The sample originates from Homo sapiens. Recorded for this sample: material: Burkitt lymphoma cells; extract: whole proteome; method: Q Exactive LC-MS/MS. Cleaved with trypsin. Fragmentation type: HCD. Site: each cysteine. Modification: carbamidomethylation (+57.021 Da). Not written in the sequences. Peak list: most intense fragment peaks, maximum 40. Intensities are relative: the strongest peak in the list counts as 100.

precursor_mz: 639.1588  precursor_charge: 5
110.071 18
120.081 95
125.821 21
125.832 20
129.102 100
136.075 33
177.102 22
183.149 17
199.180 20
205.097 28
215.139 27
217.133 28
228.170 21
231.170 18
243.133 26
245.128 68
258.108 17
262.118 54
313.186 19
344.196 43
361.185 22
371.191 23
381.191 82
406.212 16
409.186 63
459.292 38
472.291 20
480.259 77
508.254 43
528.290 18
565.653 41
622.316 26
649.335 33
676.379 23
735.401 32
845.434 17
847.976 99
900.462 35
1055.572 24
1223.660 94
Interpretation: LKEFMPPGLQELIPFVKPAPIEQEPSKK with an M+1 precursor, 90%
PTMs: none | Molecular formula: C150H240N34O40S | Calculated mass: 3189.7512 Da | Backbone bonds with an ion: 8 of 27 | From protein: Serine--tRNA ligase, cytoplasmic (SARS1, P49591) | Organism: Homo sapiens
Annotation:
110.071 18 n/a
120.081 95 F immonium
125.821 21 n/a
125.832 20 n/a
129.102 100 y1-H2O
136.075 33 n/a
177.102 22 n/a
183.149 17 n/a
199.180 20 n/a
205.097 28 n/a
215.139 27 n/a
217.133 28 n/a
228.170 21 n/a
231.170 18 n/a
243.133 26 n/a
245.128 68 n/a
258.108 17 n/a
262.118 54 n/a
313.186 19 internal-PSK
344.196 43 internal-PFV
361.185 22 n/a
371.191 23 internal-LQE
381.191 82 n/a
406.212 16 n/a
409.186 63 n/a
459.292 38 y4
472.291 20 internal-PFVK
480.259 77 n/a
508.254 43 n/a
528.290 18 y9²⁺
565.653 41 y15³⁺
622.316 26 internal-PPGLQE
649.335 33 b5
676.379 23 y12²⁺
735.401 32 n/a
845.434 17 y7
847.976 99 y15²⁺
900.462 35 b8
1055.572 24 y9
1223.660 94 y11